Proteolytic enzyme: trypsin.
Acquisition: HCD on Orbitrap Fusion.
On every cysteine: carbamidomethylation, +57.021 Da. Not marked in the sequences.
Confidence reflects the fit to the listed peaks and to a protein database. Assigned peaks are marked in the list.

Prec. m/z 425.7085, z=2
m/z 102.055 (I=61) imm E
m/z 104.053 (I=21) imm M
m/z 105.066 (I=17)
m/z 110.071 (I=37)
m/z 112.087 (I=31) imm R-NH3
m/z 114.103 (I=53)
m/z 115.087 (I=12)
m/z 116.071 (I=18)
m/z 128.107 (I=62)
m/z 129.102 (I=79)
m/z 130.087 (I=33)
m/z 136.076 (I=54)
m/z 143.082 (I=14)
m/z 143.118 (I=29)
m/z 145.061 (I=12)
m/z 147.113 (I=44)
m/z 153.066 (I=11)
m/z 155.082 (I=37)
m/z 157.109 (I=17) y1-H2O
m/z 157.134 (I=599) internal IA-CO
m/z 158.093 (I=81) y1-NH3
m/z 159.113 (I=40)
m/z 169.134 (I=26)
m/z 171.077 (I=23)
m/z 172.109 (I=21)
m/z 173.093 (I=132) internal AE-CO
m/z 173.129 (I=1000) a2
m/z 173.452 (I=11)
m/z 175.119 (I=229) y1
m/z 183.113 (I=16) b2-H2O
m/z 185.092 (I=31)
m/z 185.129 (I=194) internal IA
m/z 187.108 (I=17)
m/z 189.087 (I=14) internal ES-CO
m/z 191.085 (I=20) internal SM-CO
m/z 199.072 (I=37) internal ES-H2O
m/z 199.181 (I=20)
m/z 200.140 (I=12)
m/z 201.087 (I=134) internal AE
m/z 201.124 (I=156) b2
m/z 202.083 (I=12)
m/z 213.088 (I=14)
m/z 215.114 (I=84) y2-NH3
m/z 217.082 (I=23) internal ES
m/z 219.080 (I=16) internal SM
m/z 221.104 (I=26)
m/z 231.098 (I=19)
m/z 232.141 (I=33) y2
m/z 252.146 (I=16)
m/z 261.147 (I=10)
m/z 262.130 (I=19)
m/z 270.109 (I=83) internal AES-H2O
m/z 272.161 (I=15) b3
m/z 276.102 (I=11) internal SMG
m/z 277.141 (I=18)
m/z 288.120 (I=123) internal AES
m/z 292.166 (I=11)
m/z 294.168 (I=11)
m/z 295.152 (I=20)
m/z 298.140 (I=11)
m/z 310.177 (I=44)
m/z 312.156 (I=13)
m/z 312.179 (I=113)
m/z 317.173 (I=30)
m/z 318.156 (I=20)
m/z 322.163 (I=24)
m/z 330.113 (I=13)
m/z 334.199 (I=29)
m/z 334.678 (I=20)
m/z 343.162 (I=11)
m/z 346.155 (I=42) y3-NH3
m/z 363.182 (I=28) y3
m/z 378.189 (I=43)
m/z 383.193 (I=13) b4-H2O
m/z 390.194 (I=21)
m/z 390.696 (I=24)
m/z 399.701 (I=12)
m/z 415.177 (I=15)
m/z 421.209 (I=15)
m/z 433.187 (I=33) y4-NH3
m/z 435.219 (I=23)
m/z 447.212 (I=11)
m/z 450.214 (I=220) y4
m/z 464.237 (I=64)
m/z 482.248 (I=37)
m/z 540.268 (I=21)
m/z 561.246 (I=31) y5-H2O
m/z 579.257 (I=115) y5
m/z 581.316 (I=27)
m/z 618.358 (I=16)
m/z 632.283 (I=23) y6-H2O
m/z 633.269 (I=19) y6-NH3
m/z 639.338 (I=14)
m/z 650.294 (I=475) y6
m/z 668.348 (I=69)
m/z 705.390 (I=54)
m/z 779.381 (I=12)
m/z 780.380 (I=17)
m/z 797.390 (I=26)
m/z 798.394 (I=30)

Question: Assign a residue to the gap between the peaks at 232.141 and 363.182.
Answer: Gap: 131.041 | Match: methionine (M) | Residue mass: 131.040

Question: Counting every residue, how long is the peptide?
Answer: Number of residues: 8.

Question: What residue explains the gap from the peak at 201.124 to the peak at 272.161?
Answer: Between the peaks lies a gap of 71.037, matching alanine (A), for which the residue mass is 71.037.

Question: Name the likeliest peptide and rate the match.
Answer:
- SIAESMGR, probability 99%

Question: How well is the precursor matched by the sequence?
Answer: By calculation the m/z is 425.7080, which means an error of +1.2 ppm.

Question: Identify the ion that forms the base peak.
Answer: The ion at m/z 173.129 is a2, corresponding to the first 2 residues (SI), charge 1+, minus CO.